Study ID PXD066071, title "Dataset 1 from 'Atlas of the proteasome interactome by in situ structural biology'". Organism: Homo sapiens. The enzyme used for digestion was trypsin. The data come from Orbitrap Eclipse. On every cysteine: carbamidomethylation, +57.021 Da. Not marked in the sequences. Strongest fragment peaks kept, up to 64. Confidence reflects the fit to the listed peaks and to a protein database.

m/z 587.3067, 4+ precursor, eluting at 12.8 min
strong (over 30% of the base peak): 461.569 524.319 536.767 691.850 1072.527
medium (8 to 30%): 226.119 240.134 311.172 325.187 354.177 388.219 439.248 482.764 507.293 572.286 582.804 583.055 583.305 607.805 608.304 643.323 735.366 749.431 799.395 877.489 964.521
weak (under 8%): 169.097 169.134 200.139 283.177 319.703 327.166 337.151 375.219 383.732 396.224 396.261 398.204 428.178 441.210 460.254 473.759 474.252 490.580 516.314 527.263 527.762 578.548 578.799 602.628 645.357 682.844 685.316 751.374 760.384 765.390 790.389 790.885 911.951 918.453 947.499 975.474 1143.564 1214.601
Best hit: KAPVQPQQSPAAAPGGTDEKPSGK (99%)
Modified residues: none | Chemical formula: C100H164N30O35 | Theoretical neutral mass: 2345.1975 Da | Explained intensity: 92% | Bonds covered: 16 of 23 | Neutral mass: 2345.198 Da | Peptide ends: one end was not made by the enzyme
Fragment matches:
y15++	691.850
y11	1072.527
y11++	536.767
y15+++	461.569
b5	524.319
b9++	482.764
y19+++	608.304
y16++	735.366
b9	964.521
PAAA internal	311.172
parent-NH3++++	583.055
b7	749.431
y12++	572.286
b8++	439.248
PAA internal	240.134
QP internal	226.119
b5-NH3	507.293
PVQ internal	325.187
y13++	607.805
parent-NH3++++ M+1	583.305
y14++	643.323
parent-H2O++++	582.804
QPQ internal	354.177
y4	388.219
y17++	799.395
b8	877.489
y10	975.474
y17-NH3++	790.885
b4	396.261
y16+++	490.580
PQQS internal	441.210
y12	1143.564
AP internal	169.097
b7++	375.219
b9-H2O++	473.759
y6	645.357
y11-H2O++	527.762
b2	200.139
b9-NH3++	474.252
y17-H2O++	790.389
y5	516.314
APVQ internal	396.224
PGGTD internal	428.178
y13	1214.601
y19++	911.951
SPAA internal	327.166
y15-H2O++	682.844
y9	918.453
b9-NH3	947.499
y7	760.384